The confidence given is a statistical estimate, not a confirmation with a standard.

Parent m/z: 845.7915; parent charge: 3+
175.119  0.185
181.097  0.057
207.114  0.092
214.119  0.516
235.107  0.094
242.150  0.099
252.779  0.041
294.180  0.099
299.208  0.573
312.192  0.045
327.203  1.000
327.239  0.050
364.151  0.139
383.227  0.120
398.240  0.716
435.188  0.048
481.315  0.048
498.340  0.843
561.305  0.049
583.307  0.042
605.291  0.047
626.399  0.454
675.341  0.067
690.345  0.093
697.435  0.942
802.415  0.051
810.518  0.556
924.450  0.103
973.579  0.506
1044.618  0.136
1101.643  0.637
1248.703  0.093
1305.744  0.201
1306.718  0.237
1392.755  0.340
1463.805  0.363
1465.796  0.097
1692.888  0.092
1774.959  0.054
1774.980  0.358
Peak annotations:
175.119,y1
498.340,y4
626.399,y5
697.435,y6
810.518,y7
973.579,y8
1044.618,y9
1101.643,y10
1248.703,y11
1392.755,y13
1463.805,y14
1774.980,y17
214.119,b2
327.203,b3
398.240,b4
561.305,b5
690.345,b6
481.315,y4-NH3
299.208,a3
207.114,internal AY-CO
235.107,internal AY
242.150,internal GIA
294.180,internal PTL-H2O
312.192,internal PTL
364.151,internal AYE
383.227,internal APTL
435.188,internal AYEA
Peptide call: [+43.0058]-IGIAYEAPTLASGFGAYLAQPLLR (prob. 85%)
Chemical formula: C118H183N29O33; Calculated mass: 2534.3533 Da; Precursor mass error: -0.3 ppm; Share of listed intensity explained: 89%; Bond coverage: 17 of 23; From protein: Proteasome subunit beta (NEMVEDRAFT_v1g167347, A7S7D6); Position in protein: 171-194; Order taken from the database: I1-G2, P8-L10, S12-G13, P21-L23

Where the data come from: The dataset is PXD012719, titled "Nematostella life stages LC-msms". Biological source: Nematostella vectensis. Eggs dejellied with cysteine; lysis in 8 M urea/ammonium bicarbonate, DTT/iodoacetamide, trypsin digestion, C18 StageTip desalting; nanoUHPLC 180-min gradient on 50 cm PepMap C18, Q Exactive Plus, data-dependent top-15 HCD. The protease used was trypsin. Charge deconvolution was applied to those fragments whose charge was readable.